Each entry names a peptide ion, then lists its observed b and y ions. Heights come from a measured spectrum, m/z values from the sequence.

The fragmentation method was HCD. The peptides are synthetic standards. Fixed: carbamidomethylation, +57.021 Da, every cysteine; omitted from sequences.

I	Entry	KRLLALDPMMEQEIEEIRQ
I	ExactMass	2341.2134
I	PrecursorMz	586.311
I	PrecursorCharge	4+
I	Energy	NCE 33
147.076 / 100% <y(1)>,
674.347 / 63% <y(5)>,
545.304 / 28% <y(4)>,
778.402 / 23% <b(13)(2+)>,
787.431 / 23% <y(6)>,
519.810 / 22% <b(9)(2+)>,
810.520 / 22% <b(7)>,
416.262 / 20% <y(3)>,
649.852 / 20% <b(11)(2+)>,
585.330 / 18% <b(10)(2+)>,
713.881 / 17% <b(12)(2+)>,
303.178 / 11% <y(2)>,
916.473 / 9% <y(7)>,
405.763 / 5% <b(7)(2+)>,
454.290 / 4% <b(8)(2+)>,
899.466 / 4% <b(15)(2+)>,
1038.613 / 4% <b(9)>

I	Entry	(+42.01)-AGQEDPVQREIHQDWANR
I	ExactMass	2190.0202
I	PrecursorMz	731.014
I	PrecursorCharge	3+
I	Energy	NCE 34
824.919 / 100% <y(13)(2+)>,
546.278 / 45% <y(4)>,
789.364 / 20% <y(6)>,
946.954 / 15% <y(15)(2+)>,
882.432 / 14% <y(14)(2+)>,
661.305 / 13% <y(5)>,
926.423 / 13% <y(7)>,
463.715 / 11% <y(7)(2+)>,
175.119 / 9% <y(1)>,
171.076 / 8% <b(2)>,
299.135 / 7% <b(3)>,
1039.507 / 7% <y(8)>,
726.858 / 6% <y(11)(2+)>,
360.199 / 5% <y(3)>,
662.829 / 5% <y(10)(2+)>,
428.178 / 4% <b(4)>,
776.392 / 4% <y(12)(2+)>,
1152.528 / 4% <b(10)>,
1265.612 / 4% <b(11)>,
520.257 / 3% <y(8)(2+)>,
823.382 / 3% <b(14)(2+)>,
289.162 / 2% <y(2)>,
512.246 / 2% <b(9)(2+)>,
701.839 / 2% <b(12)(2+)>,
1023.485 / 2% <b(9)>,
1168.549 / 2% <y(9)>,
543.205 / 1% <b(5)>,
1010.983 / 1% <y(16)(2+)>

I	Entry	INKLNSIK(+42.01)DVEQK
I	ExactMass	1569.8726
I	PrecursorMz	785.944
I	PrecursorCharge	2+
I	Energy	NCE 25
1102.574 / 100% <y(9)>,
672.380 / 89% <y(11)(2+)>,
1215.658 / 61% <y(10)>,
788.415 / 53% <y(6)>,
729.402 / 50% <y(12)(2+)>,
469.313 / 40% <b(4)>,
988.531 / 40% <y(8)>,
503.282 / 37% <y(4)>,
618.309 / 28% <y(5)>,
275.171 / 27% <y(2)>,
356.229 / 27% <b(3)>,
1068.605 / 25% <b(9)>,
1296.716 / 23% <b(11)>,
583.356 / 22% <b(5)>,
404.214 / 20% <y(3)>,
1167.673 / 17% <b(10)>,
228.134 / 16% <b(2)>,
953.578 / 16% <b(8)>,
901.499 / 14% <y(7)>,
147.113 / 12% <y(1)>,
670.388 / 12% <b(6)>,
1343.753 / 11% <y(11)>,
783.472 / 10% <b(7)>,
648.862 / 3% <b(11)(2+)>

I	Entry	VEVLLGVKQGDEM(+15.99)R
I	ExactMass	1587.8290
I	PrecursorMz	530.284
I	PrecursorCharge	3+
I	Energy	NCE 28
680.866 / 100% <y(12)(2+)>,
229.118 / 53% <b(2)>,
631.332 / 45% <y(11)(2+)>,
574.790 / 43% <y(10)(2+)>,
745.388 / 35% <y(13)(2+)>,
518.248 / 34% <y(9)(2+)>,
328.187 / 16% <b(3)>,
623.245 / 8% <y(5)>,
751.304 / 8% <y(6)>,
440.203 / 7% <y(7)(2+)>,
441.271 / 5% <b(4)>,
451.197 / 5% <y(3)>,
879.399 / 5% <y(7)>,
322.154 / 3% <y(2)>,
489.737 / 3% <y(8)(2+)>,
1035.489 / 3% <y(9)>,
175.119 / 1% <y(1)>,
554.355 / 1% <b(5)>,
611.376 / 1% <b(6)>

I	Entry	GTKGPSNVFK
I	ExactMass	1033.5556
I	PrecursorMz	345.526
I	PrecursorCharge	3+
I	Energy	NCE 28
294.181 / 100% <y(2)>,
147.113 / 70% <y(1)>,
344.193 / 51% <b(4)>,
393.250 / 35% <y(3)>,
507.293 / 25% <y(4)>,
748.399 / 25% <y(7)>,
594.325 / 20% <y(5)>,
438.751 / 18% <y(8)(2+)>,
159.076 / 15% <b(2)>,
642.321 / 15% <b(7)>,
287.171 / 10% <b(3)>,
197.128 / 8% <y(3)(2+)>,
528.278 / 8% <b(6)>,
691.377 / 8% <y(6)>,
346.192 / 4% <y(6)(2+)>,
489.274 / 3% <y(9)(2+)>

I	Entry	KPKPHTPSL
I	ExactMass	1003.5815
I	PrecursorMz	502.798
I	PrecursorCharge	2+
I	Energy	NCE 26
316.187 / 100% <y(3)>,
689.409 / 72% <b(6)>,
876.494 / 41% <y(8)>,
438.751 / 23% <y(8)(2+)>,
437.251 / 22% <b(8)(2+)>,
651.346 / 22% <y(6)>,
226.155 / 20% <b(2)>,
588.362 / 16% <b(5)>,
417.234 / 14% <y(4)>,
779.441 / 13% <y(7)>,
354.250 / 10% <b(3)>,
393.735 / 9% <b(7)(2+)>,
345.208 / 6% <b(6)(2+)>,
219.134 / 5% <y(2)>,
554.293 / 5% <y(5)>

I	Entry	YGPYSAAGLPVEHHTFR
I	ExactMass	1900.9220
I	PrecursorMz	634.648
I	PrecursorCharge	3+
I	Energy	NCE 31
511.762 / 100% <y(8)(2+)>,
1022.517 / 87% <y(8)>,
711.368 / 52% <y(13)(2+)>,
632.333 / 37% <y(11)(2+)>,
596.815 / 25% <y(10)(2+)>,
667.852 / 23% <y(12)(2+)>,
792.900 / 22% <y(14)(2+)>,
697.353 / 21% <y(5)>,
560.294 / 19% <y(4)>,
826.395 / 15% <y(6)>,
318.145 / 13% <b(3)>,
423.235 / 10% <y(3)>,
221.092 / 8% <b(2)>,
568.304 / 8% <y(9)(2+)>,
1192.622 / 8% <y(10)>,
869.937 / 7% <y(16)(2+)>,
925.464 / 7% <y(7)>,
349.180 / 6% <y(5)(2+)>,
175.119 / 5% <y(1)>,
413.701 / 5% <y(6)(2+)>,
463.236 / 5% <y(7)(2+)>,
841.426 / 5% <y(15)(2+)>,
322.187 / 4% <y(2)>,
1263.659 / 3% <y(11)>,
280.651 / 2% <y(4)(2+)>,
1135.601 / 2% <y(9)>,
481.208 / 1% <b(4)>

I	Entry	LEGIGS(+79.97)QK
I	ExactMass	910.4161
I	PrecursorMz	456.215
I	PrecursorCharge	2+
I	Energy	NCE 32
243.134 / 100% <b(2)>,
669.297 / 76% <y(6)>,
147.113 / 48% <y(1)>,
300.155 / 41% <b(3)>,
275.171 / 22% <y(2)>,
798.339 / 12% <y(7)>,
499.191 / 11% <y(4)>,
612.275 / 7% <y(5)>

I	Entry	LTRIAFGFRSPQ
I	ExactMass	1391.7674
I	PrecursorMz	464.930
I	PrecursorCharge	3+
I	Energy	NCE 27
691.352 / 100% <y(6)>,
555.361 / 94% <b(5)>,
640.349 / 84% <y(11)(2+)>,
575.330 / 52% <b(10)(2+)>,
634.331 / 35% <y(5)>,
487.262 / 26% <y(4)>,
531.814 / 21% <b(9)(2+)>,
589.825 / 20% <y(10)(2+)>,
702.430 / 20% <b(6)>,
838.421 / 20% <y(7)>,
244.129 / 17% <y(2)>,
759.451 / 17% <b(7)>,
346.180 / 15% <y(6)(2+)>,
278.184 / 13% <b(5)(2+)>,
419.714 / 13% <y(7)(2+)>,
371.240 / 12% <b(3)>,
484.324 / 12% <b(4)>,
147.076 / 6% <y(1)>,
317.669 / 6% <y(5)(2+)>,
331.161 / 6% <y(3)>,
351.719 / 4% <b(6)(2+)>,
623.856 / 4% <b(11)(2+)>,
215.139 / 3% <b(2)>,
242.666 / 3% <b(4)(2+)>,
380.229 / 3% <b(7)(2+)>,
909.458 / 2% <y(8)>

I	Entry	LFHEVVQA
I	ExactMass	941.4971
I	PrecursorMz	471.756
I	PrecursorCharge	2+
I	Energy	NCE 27
626.330 / 100% <b(5)>,
725.398 / 79% <b(6)>,
527.261 / 30% <b(4)>,
218.114 / 19% <y(2)>,
398.219 / 11% <b(3)>,
363.203 / 9% <b(6)(2+)>,
313.668 / 8% <b(5)(2+)>,
853.457 / 8% <b(7)>,
427.232 / 7% <b(7)(2+)>,
317.182 / 3% <y(3)>,
682.352 / 2% <y(6)>,
261.160 / 1% <b(2)>

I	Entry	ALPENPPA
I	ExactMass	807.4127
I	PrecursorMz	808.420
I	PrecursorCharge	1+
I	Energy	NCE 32
284.160 / 100% <y(3)>,
187.108 / 16% <y(2)>,
624.299 / 15% <y(6)>,
398.203 / 9% <y(4)>,
525.267 / 2% <b(5)>,
622.320 / 2% <b(6)>

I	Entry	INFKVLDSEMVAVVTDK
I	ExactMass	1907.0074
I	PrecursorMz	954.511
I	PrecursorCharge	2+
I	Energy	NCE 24
363.187 / 100% <y(3)>,
462.256 / 100% <y(4)>,
602.366 / 100% <b(5)>,
830.477 / 100% <b(7)>,
1078.545 / 100% <y(10)>,
1193.572 / 100% <y(11)>,
1306.656 / 100% <y(12)>,
715.450 / 50% <b(6)>,
840.948 / 50% <y(15)(2+)>,
1405.724 / 50% <y(13)>

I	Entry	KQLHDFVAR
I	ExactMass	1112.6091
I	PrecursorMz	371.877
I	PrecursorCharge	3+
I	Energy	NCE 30
607.320 / 100% <y(5)>,
492.293 / 98% <y(4)>,
345.224 / 71% <y(3)>,
372.693 / 68% <y(6)(2+)>,
246.156 / 49% <y(2)>,
175.119 / 46% <y(1)>,
744.379 / 42% <y(6)>,
311.669 / 13% <b(5)(2+)>,
370.245 / 9% <b(3)>,
429.235 / 9% <y(7)(2+)>,
254.156 / 8% <b(4)(2+)>,
507.304 / 5% <b(4)>,
622.331 / 5% <b(5)>,
857.463 / 4% <y(7)>,
257.161 / 3% <b(2)>,
434.737 / 2% <b(7)(2+)>,
868.468 / 2% <b(7)>

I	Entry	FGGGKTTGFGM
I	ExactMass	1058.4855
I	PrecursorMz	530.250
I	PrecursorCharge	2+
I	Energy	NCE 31
207.080 / 100% <y(2)>,
912.424 / 79% <y(10)>,
150.058 / 70% <y(1)>,
205.097 / 53% <b(2)>,
855.403 / 51% <y(9)>,
706.352 / 48% <b(8)>,
853.420 / 45% <b(9)>,
910.442 / 28% <b(10)>,
649.330 / 21% <b(7)>,
447.235 / 10% <b(5)>,
798.381 / 10% <y(8)>,
354.148 / 9% <y(3)>,
262.119 / 8% <b(3)>,
548.283 / 6% <b(6)>,
427.214 / 4% <b(9)(2+)>,
613.265 / 4% <y(6)>,
741.360 / 4% <y(7)>,
319.140 / 3% <b(4)>,
411.170 / 3% <y(4)>,
455.725 / 2% <b(10)(2+)>,
512.217 / 2% <y(5)>,
353.680 / 1% <b(8)(2+)>